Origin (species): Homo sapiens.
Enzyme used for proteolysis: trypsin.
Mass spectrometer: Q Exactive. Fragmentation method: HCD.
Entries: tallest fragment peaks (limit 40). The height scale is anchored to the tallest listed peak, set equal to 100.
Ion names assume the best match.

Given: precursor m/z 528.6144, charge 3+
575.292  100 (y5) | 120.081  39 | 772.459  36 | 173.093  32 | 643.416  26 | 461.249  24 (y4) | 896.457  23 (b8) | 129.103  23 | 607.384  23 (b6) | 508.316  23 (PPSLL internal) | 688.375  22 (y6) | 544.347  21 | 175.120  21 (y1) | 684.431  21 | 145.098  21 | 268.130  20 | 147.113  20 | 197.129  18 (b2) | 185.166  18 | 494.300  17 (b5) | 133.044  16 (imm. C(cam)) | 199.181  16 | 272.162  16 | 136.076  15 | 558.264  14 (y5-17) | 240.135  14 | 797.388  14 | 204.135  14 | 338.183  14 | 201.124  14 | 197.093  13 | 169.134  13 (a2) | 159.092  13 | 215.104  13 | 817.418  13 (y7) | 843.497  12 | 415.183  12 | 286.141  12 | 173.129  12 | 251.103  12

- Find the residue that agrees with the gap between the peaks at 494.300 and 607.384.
  Gap 113.084: leucine or isoleucine (L/I), residue mass 113.084.

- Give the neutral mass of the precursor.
  1582.821 Da, found by subtracting 1.00728 from the m/z and multiplying the difference by 3.

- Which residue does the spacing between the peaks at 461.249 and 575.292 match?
  The spacing of 114.043 matches asparagine (N), whose residue mass is 114.043.

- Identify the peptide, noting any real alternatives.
    VPPSLLC(cam)EINTNAR	confident

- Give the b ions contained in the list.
  b2, b5, b6 and b8.

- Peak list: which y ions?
  y1, y4, y5, y6 and y7.

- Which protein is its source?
  p21-activated protein kinase-interacting protein 1 (PAK1IP1, Q9NWT1), residues 282 to 295.

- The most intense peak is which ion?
  The annotation at m/z 575.292 is y5, which stands for the last 5 residues (NTNAR), charge 1+.